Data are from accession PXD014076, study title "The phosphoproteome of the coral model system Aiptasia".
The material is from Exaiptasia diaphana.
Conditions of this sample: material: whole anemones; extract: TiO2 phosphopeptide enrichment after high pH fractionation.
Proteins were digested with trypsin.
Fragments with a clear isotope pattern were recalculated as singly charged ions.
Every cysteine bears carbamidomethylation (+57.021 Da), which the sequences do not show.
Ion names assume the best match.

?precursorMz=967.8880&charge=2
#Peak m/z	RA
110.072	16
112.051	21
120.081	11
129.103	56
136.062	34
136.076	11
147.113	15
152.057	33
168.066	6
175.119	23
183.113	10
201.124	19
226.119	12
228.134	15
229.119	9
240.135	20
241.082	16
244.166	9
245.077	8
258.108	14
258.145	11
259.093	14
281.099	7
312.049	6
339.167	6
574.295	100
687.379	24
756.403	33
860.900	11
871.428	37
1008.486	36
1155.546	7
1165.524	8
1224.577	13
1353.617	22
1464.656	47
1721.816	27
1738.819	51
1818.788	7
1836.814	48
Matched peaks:
175.119	y1
574.295	y5
687.379	y6
258.145	b3
756.403	y7-H3PO4
871.428	y8-H3PO4
1008.486	y9-H3PO4
1155.546	y10-H3PO4
240.135	b3-H2O
110.072	imm(H)
120.081	imm(F)
Best hit: GTVQES(ph)FHDS(ph)LPNTSR
P(correct): 0.98
Modifications: phosphorylation on S6 and phosphorylation on S10 | Elemental formula: C74H117N23O34P2 | Calculated mass: 1933.7609 Da | Error: +0.3 ppm | Bonds covered: 4 of 15 | Protein: Protein TBATA (A0A913WTU1) | Location: 20-35 | Order taken from the database: G1-V3, Q4-S10, P12-S15